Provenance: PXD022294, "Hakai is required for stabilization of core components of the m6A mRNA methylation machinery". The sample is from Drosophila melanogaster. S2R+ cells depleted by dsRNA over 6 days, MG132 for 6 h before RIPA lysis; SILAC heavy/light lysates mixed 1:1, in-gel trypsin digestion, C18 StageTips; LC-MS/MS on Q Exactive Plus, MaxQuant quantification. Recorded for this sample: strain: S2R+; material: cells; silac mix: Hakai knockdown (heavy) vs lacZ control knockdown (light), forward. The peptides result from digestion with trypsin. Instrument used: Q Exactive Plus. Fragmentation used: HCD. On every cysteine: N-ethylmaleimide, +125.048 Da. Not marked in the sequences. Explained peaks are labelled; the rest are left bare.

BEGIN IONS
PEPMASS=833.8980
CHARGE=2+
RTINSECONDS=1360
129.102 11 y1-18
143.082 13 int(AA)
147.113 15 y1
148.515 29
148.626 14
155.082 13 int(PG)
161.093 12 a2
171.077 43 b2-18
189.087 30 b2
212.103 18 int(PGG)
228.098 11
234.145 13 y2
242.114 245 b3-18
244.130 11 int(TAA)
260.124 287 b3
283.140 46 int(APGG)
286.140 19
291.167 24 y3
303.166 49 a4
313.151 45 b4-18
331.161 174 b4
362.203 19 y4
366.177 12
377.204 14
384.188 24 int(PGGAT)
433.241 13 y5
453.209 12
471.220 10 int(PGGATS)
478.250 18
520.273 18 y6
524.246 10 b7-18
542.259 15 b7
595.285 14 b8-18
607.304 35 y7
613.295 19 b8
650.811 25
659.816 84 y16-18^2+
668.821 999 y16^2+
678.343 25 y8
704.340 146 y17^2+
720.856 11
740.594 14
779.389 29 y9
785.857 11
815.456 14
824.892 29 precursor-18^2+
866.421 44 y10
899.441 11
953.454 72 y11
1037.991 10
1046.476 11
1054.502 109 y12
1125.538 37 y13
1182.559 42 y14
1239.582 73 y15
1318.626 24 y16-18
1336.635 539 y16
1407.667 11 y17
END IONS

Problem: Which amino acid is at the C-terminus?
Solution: K (lysine).

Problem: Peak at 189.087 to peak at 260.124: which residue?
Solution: That is a gap of 71.037, so it matches alanine (A) (residue mass 71.037).

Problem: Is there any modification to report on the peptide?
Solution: The answer is no.

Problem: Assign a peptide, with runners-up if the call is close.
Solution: STAAPGGATSSTASSAAGSK
Est. probability: 99%
Lower-ranked matches: none close

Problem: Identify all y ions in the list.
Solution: y1, y2, y3, y4, y5, y6, y7, y8, y9, y10, y11, y12, y13, y14, y15, y16 and y17.

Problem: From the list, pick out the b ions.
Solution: b2, b3, b4, b7 and b8.

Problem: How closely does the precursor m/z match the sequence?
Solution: By calculation the m/z is 833.8976, which means an error of +0.5 ppm.

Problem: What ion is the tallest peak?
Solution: What appears at m/z 668.821 is y16^2+, namely the last 16 residues (PGGATSSTASSAAGSK), charge 2+.